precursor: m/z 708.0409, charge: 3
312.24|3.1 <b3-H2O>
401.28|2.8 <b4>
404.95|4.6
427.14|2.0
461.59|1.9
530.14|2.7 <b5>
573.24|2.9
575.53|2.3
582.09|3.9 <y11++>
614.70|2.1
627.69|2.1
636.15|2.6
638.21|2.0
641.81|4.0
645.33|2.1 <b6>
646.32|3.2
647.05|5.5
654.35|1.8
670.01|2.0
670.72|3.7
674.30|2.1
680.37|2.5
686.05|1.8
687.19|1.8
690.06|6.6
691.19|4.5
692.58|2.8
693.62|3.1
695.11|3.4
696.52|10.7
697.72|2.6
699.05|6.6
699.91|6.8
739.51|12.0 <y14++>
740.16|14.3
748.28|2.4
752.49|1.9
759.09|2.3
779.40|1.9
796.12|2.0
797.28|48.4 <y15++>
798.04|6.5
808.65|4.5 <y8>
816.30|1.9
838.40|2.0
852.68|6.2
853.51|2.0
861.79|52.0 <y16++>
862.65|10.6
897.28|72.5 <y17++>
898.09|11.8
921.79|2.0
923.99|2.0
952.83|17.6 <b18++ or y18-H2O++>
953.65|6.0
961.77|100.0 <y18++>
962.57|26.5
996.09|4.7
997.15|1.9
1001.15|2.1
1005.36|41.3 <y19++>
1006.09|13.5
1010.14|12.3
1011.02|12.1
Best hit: LSEAEDADEQLLGHLVLAAK (confidence 99%)
Elemental formula: C92H152N24O33
Mass error: +2.6 ppm
Matched intensity: 59%
Backbone bonds with an ion: 8 of 19
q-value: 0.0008
Measured neutral mass: 2121.101 Da
Residues whose order the peaks leave open: A7-E9, Q10-L12, G13-K20

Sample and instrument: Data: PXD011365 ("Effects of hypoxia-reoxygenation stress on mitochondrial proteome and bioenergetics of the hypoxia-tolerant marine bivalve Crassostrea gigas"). The specimen is from Magallana gigas. Recorded for this sample: material: gill mitochondria. Digest: trypsin. Fragmentation was carried out by CID. Fragments were measured at unit resolution, so match them within 0.5 m/z.